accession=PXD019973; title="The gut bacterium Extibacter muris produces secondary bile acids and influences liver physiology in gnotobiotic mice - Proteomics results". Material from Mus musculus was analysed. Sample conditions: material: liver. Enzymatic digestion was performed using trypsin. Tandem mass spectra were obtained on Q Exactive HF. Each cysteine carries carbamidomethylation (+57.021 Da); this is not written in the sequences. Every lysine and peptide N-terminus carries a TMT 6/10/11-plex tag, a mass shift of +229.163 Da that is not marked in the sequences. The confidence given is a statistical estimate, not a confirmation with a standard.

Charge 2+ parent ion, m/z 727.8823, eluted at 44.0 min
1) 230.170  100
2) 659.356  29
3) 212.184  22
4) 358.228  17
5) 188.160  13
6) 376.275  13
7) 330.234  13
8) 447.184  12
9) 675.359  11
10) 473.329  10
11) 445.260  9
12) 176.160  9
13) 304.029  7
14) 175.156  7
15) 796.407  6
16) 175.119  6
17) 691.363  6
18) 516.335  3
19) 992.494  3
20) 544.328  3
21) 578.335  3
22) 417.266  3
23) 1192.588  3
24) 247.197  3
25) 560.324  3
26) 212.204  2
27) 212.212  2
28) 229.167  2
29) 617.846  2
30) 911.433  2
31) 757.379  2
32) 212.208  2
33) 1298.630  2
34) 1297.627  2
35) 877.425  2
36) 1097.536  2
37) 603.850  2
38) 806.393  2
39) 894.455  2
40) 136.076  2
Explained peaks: whole tag = 230.170, a1 = 330.234, b1 = 358.228, a2 = 417.266, b2 = 445.260, a3 = 516.335, b3 = 544.328, y3-H2O = 560.324, y3 = 578.335, b7^2 = 617.846, b4 = 659.356, b8^2 = 675.359, int(DMSK) = 691.363, y5 = 796.407, b6 = 877.425, y6 = 911.433, y7-H2O = 992.494, y8 = 1097.536
Likeliest peptide: QSVDMSKN(+0.98)S (very strong)
Chemical formula: C54[13C]8H105N13[15N]2O22S
Explained intensity: 63%
Bond coverage: 7 of 8
Protein's organism: Mus musculus
Neutral mass: 1453.750 Da